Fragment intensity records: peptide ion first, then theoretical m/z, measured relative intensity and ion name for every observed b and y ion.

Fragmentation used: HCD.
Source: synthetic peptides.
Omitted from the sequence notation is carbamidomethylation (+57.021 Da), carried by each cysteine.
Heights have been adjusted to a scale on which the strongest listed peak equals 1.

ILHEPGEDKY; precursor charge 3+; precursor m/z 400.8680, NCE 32
(182.081,0.82) <y1> | (247.142,0.09) <b4^2> | (295.668,0.05) <b5^2> | (310.176,0.52) <y2> | (354.664,0.15) <y6^2>
(364.234,0.51) <b3> | (425.203,0.35) <y3> | (487.714,0.32) <y8^2> | (493.277,0.35) <b4> | (544.256,0.19) <y9^2>
(554.246,0.12) <y4> | (611.267,0.32) <y5> | (647.351,0.08) <b6> | (708.320,1.00) <y6> | (837.362,0.24) <y7>

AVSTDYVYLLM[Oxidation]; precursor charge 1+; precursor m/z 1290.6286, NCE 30
(166.053,0.29) <y1> | (171.113,0.11) <b2> | (258.145,0.05) <b3> | (279.137,1.00) <y2> | (392.221,0.14) <y3>
(474.219,0.21) <b5> | (555.285,0.32) <y4> | (637.283,0.56) <b6> | (736.351,0.34) <b7> | (899.415,0.15) <b8>
(1012.499,0.08) <b9>

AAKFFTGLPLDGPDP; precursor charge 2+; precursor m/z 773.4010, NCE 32
(116.071,0.82) <y1> | (143.081,0.03) <b2> | (231.098,0.36) <y2> | (271.176,0.05) <b3> | (328.150,0.36) <y3>
(385.172,0.12) <y4> | (418.245,0.23) <b4> | (467.263,0.03) <b9^2> | (500.199,0.11) <y5> | (565.313,0.17) <b5>
(613.283,0.29) <y6> | (666.361,0.16) <b6> | (710.336,1.00) <y7> | (723.382,0.16) <b7> | (823.420,0.05) <y8>
(836.466,0.77) <b8> | (933.519,0.21) <b9> | (1046.603,0.11) <b10> | (1161.630,0.15) <b11> | (1218.652,0.11) <b12>
(1430.731,0.08) <b14>

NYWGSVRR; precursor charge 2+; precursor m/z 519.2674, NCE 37
(175.119,1.00) <y1> | (259.164,0.02) <y4^2> | (278.114,0.40) <b2> | (287.675,0.09) <y5^2> | (331.220,0.04) <y2>
(380.714,0.58) <y6^2> | (430.288,0.04) <y3> | (462.246,0.45) <y7^2> | (464.193,0.12) <b3> | (517.320,0.08) <y4>
(521.214,0.04) <b4> | (574.342,0.53) <y5> | (760.421,0.39) <y6> | (863.416,0.12) <b7> | (923.485,0.02) <y7>

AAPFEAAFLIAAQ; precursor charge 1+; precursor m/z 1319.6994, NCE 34
(143.081,0.02) <b2> | (147.076,0.07) <y1> | (218.114,0.05) <y2> | (240.134,0.05) <b3> | (289.151,0.04) <y3>
(387.203,0.10) <b4> | (402.235,0.03) <y4> | (516.245,1.00) <b5> | (587.282,0.50) <b6> | (658.320,0.37) <b7>
(805.388,0.28) <b8> | (918.472,0.17) <b9> | (1031.556,0.03) <b10>